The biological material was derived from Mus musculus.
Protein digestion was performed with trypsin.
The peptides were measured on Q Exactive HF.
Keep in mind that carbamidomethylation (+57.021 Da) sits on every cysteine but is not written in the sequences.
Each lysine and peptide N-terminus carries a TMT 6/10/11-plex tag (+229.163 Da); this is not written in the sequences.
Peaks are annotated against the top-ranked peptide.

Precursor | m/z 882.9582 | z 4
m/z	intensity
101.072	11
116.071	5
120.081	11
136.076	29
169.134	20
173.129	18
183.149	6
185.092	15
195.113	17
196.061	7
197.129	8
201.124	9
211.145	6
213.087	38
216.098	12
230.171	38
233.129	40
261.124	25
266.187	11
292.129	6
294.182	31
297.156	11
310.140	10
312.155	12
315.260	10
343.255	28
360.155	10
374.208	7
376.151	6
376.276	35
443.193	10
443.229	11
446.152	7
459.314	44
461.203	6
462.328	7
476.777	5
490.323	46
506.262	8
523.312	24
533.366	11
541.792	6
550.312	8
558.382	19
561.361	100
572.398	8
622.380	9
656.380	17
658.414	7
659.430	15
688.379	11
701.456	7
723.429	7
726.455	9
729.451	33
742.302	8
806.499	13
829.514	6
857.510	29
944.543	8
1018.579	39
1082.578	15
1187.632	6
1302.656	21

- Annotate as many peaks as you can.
  - 376.276: y1 +K
- 523.312: y2 +M[+15.9949]
- 622.380: y3 +V
- 723.429: y4 +T
- 1082.578: y7 +PDF
- 541.792: y7^2
- 688.379: y10^2 +PPV
- 343.255: b1 +L
- 490.323: b2 +F
- 561.361: b3 +A
- 658.414: b4 +P
- 729.451: b5 +A
- 857.510: b6 +Q
- 944.543: b7 +S
- 1187.632: b9 +QD
- 1302.656: b10 +D
- 459.314: y2-64
- 558.382: y3-64
- 659.430: y4-64
- 806.499: y5-64
- 1018.579: y7-64
- 656.380: y10-64^2
- 315.260: a1
- 462.328: a2
- 533.366: a3
- 701.456: a5
- 829.514: a6
- 169.134: int PV-28
- 173.129: int LS-28
- 185.092: int DP-28
- 195.113: int PP
- 197.129: int PV
- 201.124: int LS
- 213.087: int DP
- 216.098: int QS
- 233.129: int PY-28
- 261.124: int PY
- 294.182: int PPV
- 297.156: int PAQ
- 310.140: int DPP
- 312.155: int VPD
- 360.155: int PDF
- 374.208: int PYL
- 376.151: int DPY
- 446.152: int SQDD
- 461.203: int PDFT
- 506.262: int PPVPD
- 101.072: imm Q
- 120.081: imm F
- 136.076: imm Y
- 230.171: intact tag

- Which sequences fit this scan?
  LFAPAQSQDDPYLSIYDPPVPDFTVM[+15.9949]K (confident)

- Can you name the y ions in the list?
  y1, y2, y3, y4, y7 and y10.